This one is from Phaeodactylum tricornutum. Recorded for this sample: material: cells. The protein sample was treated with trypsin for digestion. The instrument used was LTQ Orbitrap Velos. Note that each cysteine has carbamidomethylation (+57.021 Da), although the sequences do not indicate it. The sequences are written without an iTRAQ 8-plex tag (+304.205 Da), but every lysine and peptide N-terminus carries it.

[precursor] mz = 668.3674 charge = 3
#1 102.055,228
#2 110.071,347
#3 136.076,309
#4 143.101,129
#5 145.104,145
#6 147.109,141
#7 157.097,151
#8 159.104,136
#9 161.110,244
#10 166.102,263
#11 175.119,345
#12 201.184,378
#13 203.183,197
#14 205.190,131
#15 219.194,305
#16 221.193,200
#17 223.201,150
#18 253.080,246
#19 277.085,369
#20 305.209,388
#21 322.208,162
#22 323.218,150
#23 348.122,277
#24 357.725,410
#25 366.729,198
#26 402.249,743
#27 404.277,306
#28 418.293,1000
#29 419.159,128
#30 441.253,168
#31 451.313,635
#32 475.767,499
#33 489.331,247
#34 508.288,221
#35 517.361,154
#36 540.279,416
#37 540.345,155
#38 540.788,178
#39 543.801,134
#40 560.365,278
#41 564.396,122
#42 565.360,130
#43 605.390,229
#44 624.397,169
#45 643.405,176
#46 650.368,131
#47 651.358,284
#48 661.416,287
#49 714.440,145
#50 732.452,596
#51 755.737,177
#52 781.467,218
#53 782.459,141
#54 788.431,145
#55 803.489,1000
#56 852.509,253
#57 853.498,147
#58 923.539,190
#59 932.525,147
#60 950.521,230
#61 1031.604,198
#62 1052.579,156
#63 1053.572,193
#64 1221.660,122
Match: IAATAAM[Oxidation]EAALQ[Ammonia-loss]VIGNR - 50% / IAATAAM[Oxidation]EAALQVIGN[Ammonia-loss]R - 20%
The site of the modification is ambiguous.
Neutral mass: 2002.080 Da
Assigned peaks for the first candidate: E immonium = 102.06; y1 = 175.12; cleaved tag = 305.21; AM[Oxidation]E internal = 348.12; b1 = 418.29; AAM[Oxidation]E internal = 419.16; y4-H2O = 441.25; b2 = 489.33; b3 = 560.37; b4-H2O = 643.41; b4 = 661.42; b5-H2O = 714.44; b5 = 732.45; y7 = 782.46; b6 = 803.49; y8 = 853.50; b7-H2O = 932.53; b7 = 950.52; y10 = 1053.57; b10 = 1221.66